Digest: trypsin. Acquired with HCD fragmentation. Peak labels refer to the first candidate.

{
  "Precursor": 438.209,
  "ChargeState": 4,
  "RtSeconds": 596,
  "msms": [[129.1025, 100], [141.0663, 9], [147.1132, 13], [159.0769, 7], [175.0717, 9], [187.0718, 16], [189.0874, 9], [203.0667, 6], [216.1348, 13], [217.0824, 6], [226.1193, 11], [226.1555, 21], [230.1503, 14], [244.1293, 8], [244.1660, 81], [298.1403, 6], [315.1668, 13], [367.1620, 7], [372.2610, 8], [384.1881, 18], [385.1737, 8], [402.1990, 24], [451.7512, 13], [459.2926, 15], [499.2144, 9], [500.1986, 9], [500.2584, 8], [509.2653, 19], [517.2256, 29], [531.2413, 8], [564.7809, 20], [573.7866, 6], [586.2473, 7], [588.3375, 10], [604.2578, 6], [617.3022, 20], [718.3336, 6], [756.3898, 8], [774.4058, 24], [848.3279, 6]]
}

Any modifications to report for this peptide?
None to report.

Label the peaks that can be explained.
147.1132 y1 +K, 244.1660 y2 +P, 372.2610 y3 +K, 459.2926 y4 +S, 230.1503 y4(2+), 588.3375 y5 +E, 774.4058 y7 +GE, 451.7512 y8(2+) +K, 509.2653 y9(2+) +D, 573.7866 y10(2+) +E, 617.3022 y11(2+) +S, 718.3336 y13(2+) +SD, 315.1668 b3 +KAD, 402.1990 b4 +S, 517.2256 b5 +D, 604.2578 b6 +S, 848.3279 b8 +ED, 129.1025 y1-18, 226.1555 y2-18, 756.3898 y7-18, 500.2584 y9-18(2+), 564.7809 y10-18(2+), 298.1403 b3-17, 384.1881 b4-18, 385.1737 b4-17, 499.2144 b5-18, 500.1986 b5-17, 586.2473 b6-18, 159.0769 int AD-28, 175.0717 int DS-28, 187.0718 int AD, 189.0874 int SE-28, 203.0667 int DS, 216.1348 int SK, 217.0824 int SE, 244.1293 int DK

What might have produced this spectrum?
KADSDSEDKGEESKPK [99%]

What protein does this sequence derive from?
Chromobox protein homolog 1 (CBX1, P83916), residues 86 to 101.

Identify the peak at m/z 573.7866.
Peak m/z 573.7866 -> y10(2+): the last 10 residues (EDKGEESKPK), charge 2+.